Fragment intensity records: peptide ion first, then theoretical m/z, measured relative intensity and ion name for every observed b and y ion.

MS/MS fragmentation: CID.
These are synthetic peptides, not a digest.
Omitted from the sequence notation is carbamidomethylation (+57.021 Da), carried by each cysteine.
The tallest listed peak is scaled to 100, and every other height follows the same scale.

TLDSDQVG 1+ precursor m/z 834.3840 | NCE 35
(303.166 : 2.0) [y3]
(417.198 : 1.0) [b4]
(505.225 : 1.0) [y5]
(532.225 : 6.0) [b5]
(620.252 : 4.0) [y6]
(660.284 : 25.0) [b6]
(759.352 : 100.0) [b7]

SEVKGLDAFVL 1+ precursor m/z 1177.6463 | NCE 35
(444.245 : 2.0) [b4]
(501.267 : 3.0) [b5]
(614.351 : 14.0) [b6]
(729.378 : 28.0) [b7]
(734.408 : 1.0) [y7]
(800.415 : 13.0) [b8]
(862.503 : 11.0) [y8]
(947.483 : 40.0) [b9]
(961.572 : 23.0) [y9]
(1046.552 : 100.0) [b10]

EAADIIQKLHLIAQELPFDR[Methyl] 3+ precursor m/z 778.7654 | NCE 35
(387.151 : 6.0) [b4]
(435.240 : 1.0) [b8++]
(451.230 : 5.0) [y3]
(459.738 : 2.0) [y7++]
(491.782 : 2.0) [b9++]
(495.256 : 2.0) [y8++]
(500.235 : 10.0) [b5]
(548.283 : 100.0) [y4]
(551.798 : 18.0) [y9++]
(560.311 : 27.0) [b10++]
(608.340 : 19.0) [y10++]
(613.319 : 7.0) [b6]
(616.854 : 26.0) [b11++]
(661.367 : 46.0) [y5]
(673.396 : 28.0) [b12++]
(676.870 : 15.0) [y11++]
(708.914 : 22.0) [b13++]
(733.412 : 22.0) [y12++]
(741.378 : 8.0) [b7]
(790.409 : 29.0) [y6]
(797.459 : 10.0) [y13++]
(837.465 : 37.0) [b15++]
(861.489 : 11.0) [y14++]
(869.473 : 2.0) [b8]
(894.007 : 40.0) [b16++]
(918.031 : 34.0) [y15++]
(918.468 : 64.0) [y7]
(942.533 : 3.0) [b17++]
(974.573 : 17.0) [y16++]
(982.557 : 10.0) [b9]
(989.505 : 75.0) [y8]
(1016.067 : 2.0) [b18++]
(1032.086 : 9.0) [y17++]
(1067.605 : 16.0) [y18++]
(1073.581 : 16.0) [b19++]
(1102.589 : 37.0) [y9]
(1103.123 : 14.0) [y19++]
(1119.616 : 6.0) [b10]
(1215.673 : 14.0) [y10]
(1232.700 : 2.0) [b11]
(1345.784 : 3.0) [b12]
(1352.732 : 3.0) [y11]
(1416.821 : 2.0) [b13]

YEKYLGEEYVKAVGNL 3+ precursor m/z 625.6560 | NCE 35
(303.166 : 5.8) [y3]
(432.253 : 3.8) [y8++]
(442.213 : 1.9) [b7++]
(473.272 : 1.9) [y5]
(496.774 : 3.8) [y9++]
(506.735 : 9.6) [b8++]
(561.295 : 3.8) [y10++]
(584.271 : 3.8) [b4]
(588.266 : 40.4) [b9++]
(589.806 : 5.8) [y11++]
(601.367 : 19.2) [y6]
(637.801 : 3.8) [b10++]
(697.356 : 3.8) [b5]
(700.435 : 9.6) [y7]
(701.848 : 3.8) [b11++]
(737.367 : 7.7) [b12++]
(754.377 : 1.9) [b6]
(786.901 : 63.5) [b13++]
(791.927 : 7.7) [y14++]
(815.412 : 15.4) [b14++]
(863.499 : 13.5) [y8]
(872.433 : 100.0) [b15++]
(883.420 : 3.8) [b7]
(1012.462 : 3.8) [b8]

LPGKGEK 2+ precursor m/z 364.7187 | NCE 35
(147.113 : 10.0) [y1]
(211.144 : 12.0) [b2]
(227.145 : 2.0) [b5++]
(259.650 : 6.0) [y5++]
(268.166 : 2.0) [b3]
(276.155 : 3.0) [y2]
(308.177 : 100.0) [y6++]
(333.177 : 9.0) [y3]
(396.261 : 4.0) [b4]
(453.282 : 2.0) [b5]
(461.272 : 1.0) [y4]
(518.293 : 28.0) [y5]
(582.325 : 15.0) [b6]
(615.346 : 54.0) [y6]

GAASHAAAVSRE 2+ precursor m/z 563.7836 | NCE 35
(200.103 : 2.0) [b3]
(287.135 : 5.0) [b4]
(304.162 : 4.0) [y2]
(391.194 : 29.0) [y3]
(412.206 : 4.0) [b10++]
(420.720 : 51.0) [y8++]
(424.194 : 25.0) [b5]
(464.236 : 34.0) [y9++]
(490.262 : 66.0) [y4]
(495.231 : 43.0) [b6]
(499.754 : 35.0) [y10++]
(535.273 : 6.0) [y11++]
(632.336 : 89.0) [y6]
(637.305 : 16.0) [b8]
(703.373 : 100.0) [y7]
(736.374 : 21.0) [b9]
(823.406 : 3.0) [b10]
(840.432 : 27.0) [y8]
(927.464 : 9.0) [y9]
(998.501 : 2.0) [y10]

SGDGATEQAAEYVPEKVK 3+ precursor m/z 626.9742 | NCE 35
(260.088 : 11.0) [b3]
(300.689 : 2.0) [y5++]
(317.109 : 3.0) [b4]
(350.224 : 1.0) [y6++]
(374.276 : 2.0) [y3]
(388.146 : 8.0) [b5]
(431.755 : 5.0) [y7++]
(489.194 : 2.0) [b6]
(496.277 : 2.0) [y8++]
(531.795 : 4.0) [y9++]
(567.314 : 5.0) [y10++]
(600.372 : 22.0) [y5]
(618.237 : 8.0) [b7]
(631.343 : 2.0) [y11++]
(695.864 : 19.0) [y12++]
(699.440 : 4.0) [y6]
(746.295 : 90.0) [b8]
(781.907 : 24.0) [y14++]
(810.417 : 100.0) [y15++]
(817.332 : 5.0) [b9]
(862.503 : 4.0) [y7]
(866.905 : 2.0) [b17++]
(867.931 : 89.0) [y16++]
(888.369 : 3.0) [b10]
(896.442 : 12.0) [y17++]
(991.546 : 2.0) [y8]
(1017.412 : 3.0) [b11]
(1062.583 : 1.0) [y9]
(1180.475 : 2.0) [b12]
(1261.679 : 1.0) [y11]

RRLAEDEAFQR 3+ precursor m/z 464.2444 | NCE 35
(157.108 : 2.0) [b2++]
(175.119 : 7.0) [y1]
(225.627 : 2.0) [y3++]
(249.169 : 3.0) [b4++]
(303.178 : 5.0) [y2]
(313.690 : 15.0) [b5++]
(371.204 : 100.0) [b6++]
(435.725 : 18.0) [b7++]
(450.246 : 18.0) [y3]
(471.244 : 8.0) [b8++]
(521.283 : 23.0) [y4]
(544.778 : 14.0) [b9++]
(608.807 : 16.0) [b10++]
(617.812 : 11.0) [y10++]
(626.373 : 4.0) [b5]
(650.326 : 39.0) [y5]
(765.353 : 6.0) [y6]

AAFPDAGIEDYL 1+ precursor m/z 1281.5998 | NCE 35
(573.267 : 2.0) [b6]
(630.288 : 3.0) [b7]
(652.319 : 3.0) [y5]
(709.340 : 1.0) [y6]
(743.372 : 13.0) [b8]
(780.377 : 6.0) [y7]
(872.415 : 10.0) [b9]
(987.442 : 20.0) [b10]
(992.457 : 100.0) [y9]
(1139.526 : 56.0) [y10]
(1150.505 : 52.0) [b11]

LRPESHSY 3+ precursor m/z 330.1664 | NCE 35
(135.600 : 8.0) [b2++]
(182.081 : 3.0) [y1]
(248.648 : 3.0) [b4++]
(269.113 : 7.0) [y2]
(270.192 : 31.0) [b2]
(360.153 : 100.0) [y6++]
(404.209 : 9.0) [b7++]
(438.204 : 19.0) [y7++]
(493.204 : 4.0) [y4]